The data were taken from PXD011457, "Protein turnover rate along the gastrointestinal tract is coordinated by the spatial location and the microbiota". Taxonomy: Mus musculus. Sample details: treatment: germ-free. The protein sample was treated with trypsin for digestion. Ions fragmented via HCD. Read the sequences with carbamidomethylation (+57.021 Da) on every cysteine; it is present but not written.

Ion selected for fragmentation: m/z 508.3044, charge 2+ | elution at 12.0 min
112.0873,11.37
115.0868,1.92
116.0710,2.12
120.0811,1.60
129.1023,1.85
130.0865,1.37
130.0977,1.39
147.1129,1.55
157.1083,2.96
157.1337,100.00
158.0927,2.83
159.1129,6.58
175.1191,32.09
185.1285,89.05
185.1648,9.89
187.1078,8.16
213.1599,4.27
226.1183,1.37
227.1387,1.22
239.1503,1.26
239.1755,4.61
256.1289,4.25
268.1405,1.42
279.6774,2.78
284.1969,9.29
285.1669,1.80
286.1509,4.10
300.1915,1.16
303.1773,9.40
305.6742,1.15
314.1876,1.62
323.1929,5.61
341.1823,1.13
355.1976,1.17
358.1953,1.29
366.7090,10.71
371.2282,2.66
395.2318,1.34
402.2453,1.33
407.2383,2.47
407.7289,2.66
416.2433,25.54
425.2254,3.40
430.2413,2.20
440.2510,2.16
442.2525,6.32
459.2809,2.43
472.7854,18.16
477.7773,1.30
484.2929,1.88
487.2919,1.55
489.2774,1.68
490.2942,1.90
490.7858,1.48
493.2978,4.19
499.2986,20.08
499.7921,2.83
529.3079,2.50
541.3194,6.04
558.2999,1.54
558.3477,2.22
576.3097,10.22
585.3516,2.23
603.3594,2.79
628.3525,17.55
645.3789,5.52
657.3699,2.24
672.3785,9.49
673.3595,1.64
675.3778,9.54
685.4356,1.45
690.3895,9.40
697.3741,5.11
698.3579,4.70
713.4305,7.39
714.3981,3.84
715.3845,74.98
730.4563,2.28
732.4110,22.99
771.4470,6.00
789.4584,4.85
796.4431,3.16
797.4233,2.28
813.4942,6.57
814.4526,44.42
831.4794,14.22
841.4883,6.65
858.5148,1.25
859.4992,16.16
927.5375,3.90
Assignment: ALVSSVRQR - secure
Share of listed intensity explained: 81%
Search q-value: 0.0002
Neutral mass: 1014.594 Da
Labelled peaks: imm R-NH3 = 112.09 | y1-H2O = 157.11 | a2 = 157.13 | y1-NH3 = 158.09 | int. VS-CO = 159.11 | y1 = 175.12 | b2 = 185.13 | int. LV-CO = 185.16 | int. VS = 187.11 | int. LV = 213.16 | y4²⁺ = 279.68 | b3 = 284.20 | y2-H2O = 285.17 | y2-NH3 = 286.15 | int. LVS = 300.19 | y2 = 303.18 | y5-H2O²⁺ = 314.19 | y5²⁺ = 323.19 | y6-NH3²⁺ = 358.20 | y6²⁺ = 366.71 | b4 = 371.23 | y7-H2O²⁺ = 407.24 | y7-NH3²⁺ = 407.73 | y7²⁺ = 416.24 | int. SSVR = 430.24 | b5-H2O = 440.25 | y3-NH3 = 442.25 | y3 = 459.28 | y8²⁺ = 472.79 | precursor-H2O²⁺ = 499.30 | precursor-NH3²⁺ = 499.79 | y4-NH3 = 541.32 | y4 = 558.35 | y5-NH3 = 628.35 | y5 = 645.38 | a7 = 685.44 | b7 = 713.43 | y6-H2O = 714.40 | y6-NH3 = 715.38 | y6 = 732.41 | a8 = 813.49 | y7-NH3 = 814.45 | y7 = 831.48 | b8 = 841.49 | y8-NH3 = 927.54